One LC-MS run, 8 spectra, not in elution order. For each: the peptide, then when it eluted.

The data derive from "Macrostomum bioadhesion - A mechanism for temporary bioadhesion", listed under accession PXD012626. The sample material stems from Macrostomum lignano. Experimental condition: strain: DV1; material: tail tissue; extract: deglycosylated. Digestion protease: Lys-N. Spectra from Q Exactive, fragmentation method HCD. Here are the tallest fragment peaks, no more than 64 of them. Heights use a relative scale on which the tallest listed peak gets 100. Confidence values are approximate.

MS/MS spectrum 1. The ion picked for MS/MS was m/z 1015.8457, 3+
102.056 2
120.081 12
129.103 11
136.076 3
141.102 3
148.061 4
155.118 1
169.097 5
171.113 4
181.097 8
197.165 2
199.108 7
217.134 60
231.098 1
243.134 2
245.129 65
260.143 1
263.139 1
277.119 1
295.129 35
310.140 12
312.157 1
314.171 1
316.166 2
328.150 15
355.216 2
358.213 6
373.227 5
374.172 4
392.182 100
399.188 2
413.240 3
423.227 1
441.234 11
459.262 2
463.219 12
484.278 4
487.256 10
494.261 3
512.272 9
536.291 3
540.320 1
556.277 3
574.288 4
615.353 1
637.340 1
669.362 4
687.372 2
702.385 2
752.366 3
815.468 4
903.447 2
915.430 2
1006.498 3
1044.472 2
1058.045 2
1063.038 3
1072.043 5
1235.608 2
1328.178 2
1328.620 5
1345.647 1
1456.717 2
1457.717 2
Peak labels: 148.06: y1+, 295.13: y2+, 392.18: y3+, 463.22: y4+, 903.45: y8+, 260.14: b2+, 373.23: b3+, 536.29: b4+, 637.34: b5+, 752.37: b6+, 915.43: b7+, 1044.47: b8+, 1328.62: b11+, 1456.72: b12+, 1072.04: b18++, 1235.61: b21++, 277.12: y2-H2O+, 374.17: y3-H2O+, 355.22: b3-H2O+, 1006.50: b17-H2O++, 1063.04: b18-H2O++, 141.10: int(AP-CO), 169.10: int(AP), 171.11: int(GL), 181.10: int(PT-H2O), 199.11: int(PT), 217.13: int(PF-CO), 231.10: int(TE), 243.13: int(LE), 245.13: int(PF), 310.14: int(PTE-H2O), 314.17: int(ELA), 316.17: int(APF), 328.15: int(PTE), 358.21: int(PFL), 441.23: int(IPTE), 487.26: int(PFLE), 512.27: int(PTELA), 574.29: int(PFLES), 687.37: int(PFLESI), 102.06: immonium E, 120.08: immonium F, 136.08: immonium Y, 1457.72: b12+ isotope
Best match: KMIYTDYENGLKPFLESIPTELAPFE
How sure: firm, 99%
RT: 64.0 min

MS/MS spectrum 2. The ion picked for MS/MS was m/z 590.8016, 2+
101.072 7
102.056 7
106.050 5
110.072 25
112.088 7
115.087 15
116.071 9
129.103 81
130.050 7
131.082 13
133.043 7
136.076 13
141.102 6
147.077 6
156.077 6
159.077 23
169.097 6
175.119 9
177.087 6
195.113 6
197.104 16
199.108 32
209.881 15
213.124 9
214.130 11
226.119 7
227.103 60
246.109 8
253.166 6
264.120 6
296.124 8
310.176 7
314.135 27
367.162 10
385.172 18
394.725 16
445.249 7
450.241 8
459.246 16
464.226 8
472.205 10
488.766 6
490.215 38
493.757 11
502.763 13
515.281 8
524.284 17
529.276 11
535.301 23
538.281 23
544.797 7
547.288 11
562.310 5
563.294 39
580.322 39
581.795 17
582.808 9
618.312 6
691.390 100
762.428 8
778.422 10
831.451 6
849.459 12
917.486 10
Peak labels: 106.05: y1+, 177.09: y2+, 264.12: y3+, 490.22: y5+, 618.31: y6+, 214.13: b2+, 464.23: b4+, 563.29: b5+, 691.39: b6+, 394.73: b7++, 917.49: b8+, 459.25: b8++, 502.76: b9++, 538.28: b10++, 159.08: y2-H2O+, 246.11: y3-H2O+, 472.21: y5-H2O+, 197.10: b2-NH3+, 450.24: b8-H2O++, 493.76: b9-H2O++, 529.28: b10-H2O++, 535.30: a5+, 581.80: parent-H2O++, 199.11: int(PE-CO), 227.10: int(PE), 296.12: int(PES-H2O), 314.14: int(PES), 385.17: int(PESA), 102.06: immonium E, 112.09: immonium R-NH3, 136.08: immonium Y
Best match: GRYSVKPESAS
How sure: firm, 99%
RT: 16.9 min

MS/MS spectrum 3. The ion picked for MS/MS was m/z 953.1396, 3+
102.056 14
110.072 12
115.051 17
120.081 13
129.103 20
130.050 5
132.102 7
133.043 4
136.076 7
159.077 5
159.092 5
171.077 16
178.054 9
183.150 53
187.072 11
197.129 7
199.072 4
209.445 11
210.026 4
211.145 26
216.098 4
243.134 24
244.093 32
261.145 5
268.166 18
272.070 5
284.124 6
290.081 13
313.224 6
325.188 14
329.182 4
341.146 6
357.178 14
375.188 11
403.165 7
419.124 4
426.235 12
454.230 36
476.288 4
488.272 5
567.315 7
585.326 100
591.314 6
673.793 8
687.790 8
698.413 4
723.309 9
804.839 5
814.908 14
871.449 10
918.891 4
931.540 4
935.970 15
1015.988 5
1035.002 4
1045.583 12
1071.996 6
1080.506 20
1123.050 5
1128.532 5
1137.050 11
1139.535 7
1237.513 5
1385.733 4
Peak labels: 132.10: y1+, 261.15: y2+, 375.19: y4+, 488.27: y5+, 585.33: y6+, 698.41: y7+, 313.22: b3+, 476.29: b4+, 591.31: b5+, 931.54: b8+, 1045.58: b9+, 1385.73: b13+, 814.91: b15++, 871.45: b16++, 935.97: b17++, 1015.99: b18++, 1080.51: b19++, 1137.05: b20++, 243.13: y2-H2O+, 357.18: y4-H2O+, 567.32: y6-H2O+, 1072.00: b19-NH3++, 1128.53: b20-NH3++, 115.05: int(GG), 159.08: int(AD-CO), 183.15: int(IP-CO), 187.07: int(AD), 211.15: int(IP), 216.10: int(NE-CO), 244.09: int(NE), 268.17: int(PIG), 272.07: int(EC(cam)-H2O), 290.08: int(EC(cam)), 325.19: int(PIGG), 341.15: int(PGAD), 403.17: int(LEC(cam)), 419.12: int(EC(cam)E), 454.23: int(PIGGE), 102.06: immonium E, 133.04: immonium C(cam), 136.08: immonium Y
Best match: KAIYDLARNPGADNELEC(cam)EIPIGGEL
How sure: firm, 99%
RT: 49.2 min

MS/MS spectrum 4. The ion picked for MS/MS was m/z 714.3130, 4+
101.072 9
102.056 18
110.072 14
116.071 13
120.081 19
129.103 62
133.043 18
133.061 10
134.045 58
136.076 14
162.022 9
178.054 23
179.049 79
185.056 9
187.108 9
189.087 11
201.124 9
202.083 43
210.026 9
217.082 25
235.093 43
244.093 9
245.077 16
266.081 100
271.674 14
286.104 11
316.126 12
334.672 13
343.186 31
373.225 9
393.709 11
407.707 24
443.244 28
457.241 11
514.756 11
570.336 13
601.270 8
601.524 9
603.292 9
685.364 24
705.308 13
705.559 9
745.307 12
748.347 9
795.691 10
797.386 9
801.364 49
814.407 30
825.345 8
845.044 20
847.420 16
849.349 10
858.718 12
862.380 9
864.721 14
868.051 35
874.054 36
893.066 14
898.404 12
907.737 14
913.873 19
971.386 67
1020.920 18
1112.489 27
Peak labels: 134.05: y1+, 235.09: y2+, 825.35: y7+, 849.35: y14++, 913.87: y15++, 971.39: y16++, 1020.92: y17++, 570.34: b5+, 685.36: b6+, 343.19: b6++, 814.41: b7+, 407.71: b7++, 457.24: b8++, 514.76: b9++, 601.27: b15+++, 801.36: b20+++, 845.04: b21+++, 874.05: b22+++, 907.74: b23+++, 217.08: y2-H2O+, 334.67: b6-NH3++, 797.39: b7-NH3+, 189.09: int(ST), 245.08: int(DE), 102.06: immonium E
Best match: KREGVDEVDEEDREDLDRTDMSTD
How sure: firm, 99%
RT: 27.1 min

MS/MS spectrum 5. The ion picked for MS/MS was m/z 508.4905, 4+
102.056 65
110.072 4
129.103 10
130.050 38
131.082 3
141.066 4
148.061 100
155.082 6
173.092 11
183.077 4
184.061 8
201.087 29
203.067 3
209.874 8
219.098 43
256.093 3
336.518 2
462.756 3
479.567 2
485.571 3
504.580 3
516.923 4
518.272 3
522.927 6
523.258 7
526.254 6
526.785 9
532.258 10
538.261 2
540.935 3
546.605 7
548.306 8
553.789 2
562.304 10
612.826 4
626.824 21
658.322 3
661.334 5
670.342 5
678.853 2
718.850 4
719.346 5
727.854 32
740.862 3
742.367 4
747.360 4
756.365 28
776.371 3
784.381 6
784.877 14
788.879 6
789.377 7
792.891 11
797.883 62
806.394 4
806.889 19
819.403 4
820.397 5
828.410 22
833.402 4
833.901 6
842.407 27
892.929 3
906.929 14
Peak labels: 148.06: y1+, 219.10: y2+, 462.76: b7++, 526.79: b8++, 562.30: b9++, 626.82: b10++, 670.34: b11++, 727.85: b12++, 485.57: b12+++, 756.37: b13++, 504.58: b13+++, 806.89: b14++, 538.26: b14+++, 842.41: b15++, 906.93: b16++, 130.05: y1-H2O+, 201.09: y2-H2O+, 518.27: b8-NH3++, 553.79: b9-NH3++, 661.33: b11-H2O++, 718.85: b12-H2O++, 719.35: b12-NH3++, 747.36: b13-H2O++, 797.88: b14-H2O++, 833.40: b15-H2O++, 833.90: b15-NH3++, 155.08: int(TA-H2O), 173.09: int(TA), 203.07: int(SD), 102.06: immonium E
Best match: KQRPREEQAESDGTAEAE
How sure: firm, 99%
RT: 14.0 min

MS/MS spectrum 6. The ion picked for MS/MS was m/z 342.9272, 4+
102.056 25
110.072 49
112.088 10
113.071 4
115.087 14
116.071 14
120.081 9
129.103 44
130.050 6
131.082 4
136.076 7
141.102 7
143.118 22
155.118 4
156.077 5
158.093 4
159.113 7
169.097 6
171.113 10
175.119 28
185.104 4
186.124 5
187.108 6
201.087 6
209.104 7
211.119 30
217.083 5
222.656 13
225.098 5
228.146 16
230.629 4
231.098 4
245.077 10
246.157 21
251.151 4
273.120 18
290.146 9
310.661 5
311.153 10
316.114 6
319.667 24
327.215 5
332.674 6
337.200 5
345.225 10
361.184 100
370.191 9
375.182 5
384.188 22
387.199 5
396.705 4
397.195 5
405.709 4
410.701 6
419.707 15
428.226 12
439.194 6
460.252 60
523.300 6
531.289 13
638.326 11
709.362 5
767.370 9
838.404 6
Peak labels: 290.15: y2+, 361.18: y3+, 460.25: y4+, 230.63: y4++, 531.29: y5+, 337.20: b3+, 113.07: b3+++, 523.30: b5+, 638.33: b6+, 319.67: b6++, 767.37: b7+, 384.19: b7++, 838.40: b8+, 419.71: b8++, 273.12: y2-NH3+, 310.66: b6-H2O++, 311.15: b6-NH3++, 375.18: b7-H2O++, 410.70: b8-H2O++, 143.12: int(AV-CO), 159.11: int(SV-CO), 169.10: int(SV-H2O), 171.11: int(AV), 187.11: int(SV), 201.09: int(EA), 209.10: int(AH), 217.08: int(DE-CO), 225.10: int(HS), 228.15: int(AR), 245.08: int(DE), 316.11: int(DEA), 327.22: int(VAR), 439.19: int(HSVD), 102.06: immonium E, 110.07: immonium H, 112.09: immonium R-NH3
Best match: KAHSVDEAAVARD
How sure: firm, 99%
RT: 15.8 min

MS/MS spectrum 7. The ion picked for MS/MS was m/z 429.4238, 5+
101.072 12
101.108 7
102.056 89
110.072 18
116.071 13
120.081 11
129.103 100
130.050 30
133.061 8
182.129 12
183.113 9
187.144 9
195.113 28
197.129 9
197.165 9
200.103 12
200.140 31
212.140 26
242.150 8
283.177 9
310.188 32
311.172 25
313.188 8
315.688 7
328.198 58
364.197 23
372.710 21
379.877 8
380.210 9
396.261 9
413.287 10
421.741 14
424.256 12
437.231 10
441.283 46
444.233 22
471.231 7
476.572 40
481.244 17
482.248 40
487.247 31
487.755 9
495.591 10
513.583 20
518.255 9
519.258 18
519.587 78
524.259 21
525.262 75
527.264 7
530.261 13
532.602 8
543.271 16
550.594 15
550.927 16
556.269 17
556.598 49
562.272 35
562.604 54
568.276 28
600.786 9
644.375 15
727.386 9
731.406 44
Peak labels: 133.06: y1+, 372.71: y6++, 437.23: y7++, 487.76: y8++, 482.25: y12+++, 525.26: y13+++, 568.28: y14+++, 200.14: b2+, 328.20: b3+, 441.28: b4+, 727.39: y6-NH3+, 364.20: y6-NH3++, 543.27: y9-NH3++, 600.79: y10-NH3++, 182.13: b2-H2O+, 183.11: b2-NH3+, 310.19: b3-H2O+, 311.17: b3-NH3+, 424.26: b4-NH3+, 212.14: b4-H2O++, 101.11: a1+, 413.29: a4+, 313.19: int(AQL), 471.23: int(ARDQ), 101.07: immonium Q, 102.06: immonium E
Best match: KAQLEEARDQTEAVRREN
How sure: firm, 99%
RT: 20.6 min

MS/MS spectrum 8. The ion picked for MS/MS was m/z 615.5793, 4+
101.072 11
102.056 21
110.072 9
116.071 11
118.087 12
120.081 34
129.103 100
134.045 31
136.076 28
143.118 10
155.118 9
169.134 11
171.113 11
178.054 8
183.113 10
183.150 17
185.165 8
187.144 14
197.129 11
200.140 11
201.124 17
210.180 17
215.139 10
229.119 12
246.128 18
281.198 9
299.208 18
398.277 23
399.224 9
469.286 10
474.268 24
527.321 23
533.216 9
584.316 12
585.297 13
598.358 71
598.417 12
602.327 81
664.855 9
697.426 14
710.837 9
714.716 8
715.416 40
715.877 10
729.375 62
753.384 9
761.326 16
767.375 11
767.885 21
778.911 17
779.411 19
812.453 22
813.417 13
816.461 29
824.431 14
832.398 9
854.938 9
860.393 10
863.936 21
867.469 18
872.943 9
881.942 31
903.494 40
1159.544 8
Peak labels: 134.05: y1+, 474.27: y4+, 602.33: y5+, 715.42: y6+, 816.46: y7+, 903.49: y8+, 767.89: y13++, 824.43: y14++, 881.94: y15++, 200.14: b2+, 299.21: b3+, 398.28: b4+, 527.32: b5+, 598.36: b6+, 697.43: b7+, 812.45: b8+, 664.86: b12++, 729.38: b13++, 778.91: b14++, 872.94: b16++, 714.72: b19+++, 229.12: y2-H2O+, 584.32: y5-H2O+, 585.30: y5-NH3+, 183.11: b2-NH3+, 281.20: b3-H2O+, 813.42: b15-H2O++, 143.12: int(AV-CO), 171.11: int(AV), 187.14: int(TL-CO), 197.13: int(TL-H2O), 201.12: int(LS), 215.14: int(TL), 399.22: int(AVVE), 469.29: int(LQRA), 533.22: int(SRC(cam)E), 101.07: immonium Q, 102.06: immonium E, 779.41: b14++ isotope
Best match: KAVVEAVDLSRC(cam)EVSTLQRALD
How sure: firm, 99%
RT: 45.8 min